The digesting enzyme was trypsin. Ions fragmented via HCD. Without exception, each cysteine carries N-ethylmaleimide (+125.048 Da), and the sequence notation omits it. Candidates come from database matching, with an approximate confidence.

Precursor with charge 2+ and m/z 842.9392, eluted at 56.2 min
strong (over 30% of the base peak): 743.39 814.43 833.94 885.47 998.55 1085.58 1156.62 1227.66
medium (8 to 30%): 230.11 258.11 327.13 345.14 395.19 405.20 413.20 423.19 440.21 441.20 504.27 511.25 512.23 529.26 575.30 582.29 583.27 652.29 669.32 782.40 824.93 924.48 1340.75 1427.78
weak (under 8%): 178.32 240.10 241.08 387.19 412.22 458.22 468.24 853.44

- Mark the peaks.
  {"y3": 405.20, "y4": 504.27, "y5": 575.30, "y7": 743.39, "y8": 814.43, "y9": 885.47, "y10": 998.55, "y11": 1085.58, "y12": 1156.62, "y13": 1227.66, "y14": 1340.75, "y15": 1427.78, "b2": 258.11, "b3": 345.14, "b4": 458.22, "b5": 529.26, "y3-H2O": 387.19, "b2-H2O": 240.10, "b2-NH3": 241.08, "b3-H2O": 327.13, "b4-H2O": 440.21, "b4-NH3": 441.20, "b5-H2O": 511.25, "b5-NH3": 512.23, "b6-H2O": 582.29, "b6-NH3": 583.27, "b7-H2O": 669.32, "b8-H2O": 782.40, "b9-H2O": 853.44, "b10-H2O": 924.48, "a2": 230.11, "prec-H2O++": 833.94, "int(PAAVE)": 468.24}

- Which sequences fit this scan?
  QESIAASIAAPAAVEEK
Est. probability: 0.99

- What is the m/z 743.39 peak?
  Peak m/z 743.39 -> y7: the last 7 residues (PAAVEEK), charge 1+.

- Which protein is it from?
  BY PROTMAP: gi|472582264|gb|EMS19960.1| SH3 domain protein [Rhodosporidium toruloides NP11] gi|647399630|emb|CDR44528.1| RHTO0S09e05622g1_1 [Rhodosporidium toruloides] (FGENESH: predicted gene_11.112, A0A0K3CMR4, Rhodotorula toruloides), residues 395 to 411.